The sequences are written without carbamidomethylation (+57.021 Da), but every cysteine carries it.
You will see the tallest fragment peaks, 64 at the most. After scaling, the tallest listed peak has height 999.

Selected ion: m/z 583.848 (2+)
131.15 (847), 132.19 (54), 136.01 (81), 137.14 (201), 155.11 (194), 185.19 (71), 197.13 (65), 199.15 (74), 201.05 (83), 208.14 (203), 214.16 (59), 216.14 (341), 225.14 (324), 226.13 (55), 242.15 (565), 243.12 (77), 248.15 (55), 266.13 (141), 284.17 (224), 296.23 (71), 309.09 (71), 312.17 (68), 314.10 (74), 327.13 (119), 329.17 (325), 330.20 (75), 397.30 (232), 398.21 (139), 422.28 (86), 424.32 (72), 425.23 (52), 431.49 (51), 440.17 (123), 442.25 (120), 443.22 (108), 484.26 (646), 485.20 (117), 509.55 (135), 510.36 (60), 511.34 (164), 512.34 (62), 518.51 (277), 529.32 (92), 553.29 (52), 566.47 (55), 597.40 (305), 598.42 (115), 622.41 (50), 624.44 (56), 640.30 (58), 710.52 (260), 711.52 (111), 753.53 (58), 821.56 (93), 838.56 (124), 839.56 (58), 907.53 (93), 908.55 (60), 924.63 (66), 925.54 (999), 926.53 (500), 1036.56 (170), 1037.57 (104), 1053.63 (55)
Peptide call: LQSQLLSLEK[+8.0142] (moderate); or LQSQLLSIEK[+8.0142] (very low)
Leucine and isoleucine cannot be told apart here.
Identified fragments, assuming the first:
| m/z | ion |
|---|---|
| 155.11 | y1 |
| 284.17 | y2 |
| 397.30 | y3 |
| 484.26 | y4 |
| 597.40 | y5 |
| 710.52 | y6 |
| 838.56 | y7 |
| 925.54 | y8 |
| 1053.63 | y9 |
| 242.15 | b2 |
| 329.17 | b3 |
| 137.14 | y1-H2O |
| 266.13 | y2-H2O |
| 821.56 | y7-NH3 |
| 907.53 | y8-H2O |
| 1036.56 | y9-NH3 |
| 518.51 | y9-H2O++ |
| 225.14 | b2-NH3 |
| 312.17 | b3-NH3 |
| 440.17 | b4-NH3 |
| 553.29 | b5-NH3 |
| 753.53 | b7-NH3 |
| 214.16 | a2 |
| 485.20 | y4 13C |
| 598.42 | y5 13C |
| 711.52 | y6 13C |
| 839.56 | y7 13C |
| 926.53 | y8 13C |
| 1037.57 | y9-NH3 13C |

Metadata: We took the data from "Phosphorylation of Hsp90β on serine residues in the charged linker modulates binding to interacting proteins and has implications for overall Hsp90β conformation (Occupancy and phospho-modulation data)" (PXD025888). The sample was sourced from Homo sapiens. Data were collected on Orbitrap Fusion. MS2 resolution: low (0.5 m/z tolerance).